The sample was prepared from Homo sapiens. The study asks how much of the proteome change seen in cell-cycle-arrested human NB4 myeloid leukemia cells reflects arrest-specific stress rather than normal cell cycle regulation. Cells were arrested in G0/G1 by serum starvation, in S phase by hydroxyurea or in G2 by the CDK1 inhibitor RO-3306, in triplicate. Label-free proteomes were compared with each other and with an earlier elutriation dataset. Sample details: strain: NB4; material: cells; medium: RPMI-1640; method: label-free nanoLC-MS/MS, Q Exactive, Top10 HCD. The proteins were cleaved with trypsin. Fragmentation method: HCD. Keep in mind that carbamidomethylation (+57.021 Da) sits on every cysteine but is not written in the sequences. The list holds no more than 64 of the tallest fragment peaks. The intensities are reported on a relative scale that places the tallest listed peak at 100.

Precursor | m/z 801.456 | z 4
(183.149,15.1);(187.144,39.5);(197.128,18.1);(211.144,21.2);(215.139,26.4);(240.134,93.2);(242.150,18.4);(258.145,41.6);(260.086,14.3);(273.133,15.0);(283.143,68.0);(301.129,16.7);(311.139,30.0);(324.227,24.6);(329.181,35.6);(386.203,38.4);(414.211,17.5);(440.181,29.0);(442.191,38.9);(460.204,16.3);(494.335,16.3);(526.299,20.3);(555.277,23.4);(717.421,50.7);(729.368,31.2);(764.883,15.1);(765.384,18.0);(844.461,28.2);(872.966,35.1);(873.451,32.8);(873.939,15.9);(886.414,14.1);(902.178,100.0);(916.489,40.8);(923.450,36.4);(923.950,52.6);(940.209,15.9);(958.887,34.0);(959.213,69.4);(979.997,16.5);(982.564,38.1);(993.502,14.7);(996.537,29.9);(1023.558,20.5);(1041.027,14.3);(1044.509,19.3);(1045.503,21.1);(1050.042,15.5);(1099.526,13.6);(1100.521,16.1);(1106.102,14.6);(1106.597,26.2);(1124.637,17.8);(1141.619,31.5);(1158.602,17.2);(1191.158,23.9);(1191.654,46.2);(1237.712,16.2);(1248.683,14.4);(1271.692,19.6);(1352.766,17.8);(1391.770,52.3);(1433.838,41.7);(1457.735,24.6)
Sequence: [Carbamyl]-TLAGLPLLVAYKEDEIPVLKDELIHELK - strong, 90%
Mods: carbamylation on the N-terminus
Formula: C148H244N34O44
Monoisotopic mass: 3201.7901 Da
Explained intensity: 46%
Cleavages seen: 12 of 27
Protein match: Eukaryotic translation initiation factor 5B (EIF5B, O60841)
Location: 941-968
Order taken from the database: T1-L2, P6-L8, Y11-I16, P17-V18, D21-I24, H25-K28
Fragment assignments: 526.299 -> y4, 996.537 -> y8, 1124.637 -> y9, 1237.712 -> y10, 1433.838 -> y12, 717.421 -> y12^2+, 1106.102 -> y18^2+, 1141.619 -> y19^2+, 1191.158 -> y20^2+, 1352.766 -> y23^2+, 902.178 -> y23^3+, 958.887 -> y25^3+, 982.564 -> y26^3+, 258.145 -> b2, 329.181 -> b3, 386.203 -> b4, 240.134 -> b2-H2O, 242.150 -> LAG internal, 324.227 -> LPL internal, 494.335 -> PLLVA internal, 959.213 -> y25^3+ isotope, 1106.597 -> y18^2+ isotope, 1191.654 -> y20^2+ isotope